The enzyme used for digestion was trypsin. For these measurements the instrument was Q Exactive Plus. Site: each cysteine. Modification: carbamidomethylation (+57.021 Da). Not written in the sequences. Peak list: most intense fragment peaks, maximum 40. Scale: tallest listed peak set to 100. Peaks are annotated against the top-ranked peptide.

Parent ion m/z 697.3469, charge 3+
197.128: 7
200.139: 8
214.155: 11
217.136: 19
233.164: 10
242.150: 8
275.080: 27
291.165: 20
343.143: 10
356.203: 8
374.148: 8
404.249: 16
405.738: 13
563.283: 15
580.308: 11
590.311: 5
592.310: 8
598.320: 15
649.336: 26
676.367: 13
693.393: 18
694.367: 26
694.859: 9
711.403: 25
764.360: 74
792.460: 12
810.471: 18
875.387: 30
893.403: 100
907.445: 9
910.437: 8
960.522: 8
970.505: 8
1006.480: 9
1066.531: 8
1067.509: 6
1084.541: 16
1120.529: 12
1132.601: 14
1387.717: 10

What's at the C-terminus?
Lysine, symbol K.

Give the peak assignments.
a2 214.155, b2 242.150, int(CN) 275.080, y3 291.165, int(VCN) 374.148, y4 404.249, b6-H2O 580.308, y6 592.310, b6 598.320, y7 649.336, b7-H2O 693.393, b7-NH3 694.367, b7 711.403, y8 764.360, b8-H2O 792.460, b8 810.471, y9-H2O 875.387, y9 893.403, b9 970.505, y10 1006.480, b10-H2O 1066.531, b10-NH3 1067.509, b10 1084.541, y11 1120.529

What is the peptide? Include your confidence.
- QIGPTTIVCNIEN[+0.9840]GGMLGSK 0.99

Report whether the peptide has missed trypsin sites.
None present.

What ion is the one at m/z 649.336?
The peak at m/z 649.336 is assigned to y7, which represents the last 7 residues (GGMLGSK), charge 1+.

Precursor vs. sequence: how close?
The expected m/z is 697.3467, making the error +0.2 ppm.